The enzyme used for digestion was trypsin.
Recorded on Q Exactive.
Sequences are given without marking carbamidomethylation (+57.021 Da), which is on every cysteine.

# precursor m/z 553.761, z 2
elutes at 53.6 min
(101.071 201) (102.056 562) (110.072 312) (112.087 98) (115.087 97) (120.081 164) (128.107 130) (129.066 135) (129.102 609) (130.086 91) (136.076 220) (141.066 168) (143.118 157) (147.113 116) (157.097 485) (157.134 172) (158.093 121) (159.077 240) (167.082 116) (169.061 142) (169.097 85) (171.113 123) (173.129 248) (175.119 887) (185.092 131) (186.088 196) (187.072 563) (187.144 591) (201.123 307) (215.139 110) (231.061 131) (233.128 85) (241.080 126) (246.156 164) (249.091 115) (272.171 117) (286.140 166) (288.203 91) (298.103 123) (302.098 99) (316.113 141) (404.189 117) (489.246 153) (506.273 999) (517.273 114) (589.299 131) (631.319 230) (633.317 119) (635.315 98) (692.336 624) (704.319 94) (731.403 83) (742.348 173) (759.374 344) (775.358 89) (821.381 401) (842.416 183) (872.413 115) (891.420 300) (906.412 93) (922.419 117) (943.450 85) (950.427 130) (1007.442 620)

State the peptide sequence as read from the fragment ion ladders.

Since the precursor at m/z 553.761 has charge 2+, its neutral mass is 1105.507 Da.

Take water plus a proton (19.018) as the start and read the y series from the C-terminus:
y1 175.119: +156.101 = R
y2 246.156: +71.037 = A
y4 506.273: +260.117 = a gap consistent with L/I + M(+15.99), or P + Y
y5 635.315: +129.042 = E
y6 692.336: +57.021 = G
y7 821.381: +129.045 = E
y8 950.427: +129.046 = E
y9 1007.442: +57.015 = G
Remainder from the last y ion to MH+: 99.07 = V

Beginning at a proton (1.007), read the b ions from the N-terminus:
b? 157.097: +156.090 = a gap consistent with R, or G + V
b? 286.140: +129.043 = E

The steps fix VGEEGE<gap 260.117>AR, where a mass stands for residues that they leave open.

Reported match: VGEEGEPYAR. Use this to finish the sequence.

260.117: PY, 260.116 by calculation
Calculated mass 1105.504 Da; observed 1105.507 Da.

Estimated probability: 0.99
Peak annotations:
y4	506.273
y1	175.119
y6	692.336
y9	1007.442
a2	129.102
imm(E)	102.056
b2	157.097
y7	821.381
imm(Y)	136.076
b3	286.140
y2	246.156
y4-NH3	489.246
int(GEE)	316.113
y8	950.427
int(GEE-H2O)	298.103
y1-NH3	158.093
imm(R-NH3)	112.087
y5	635.315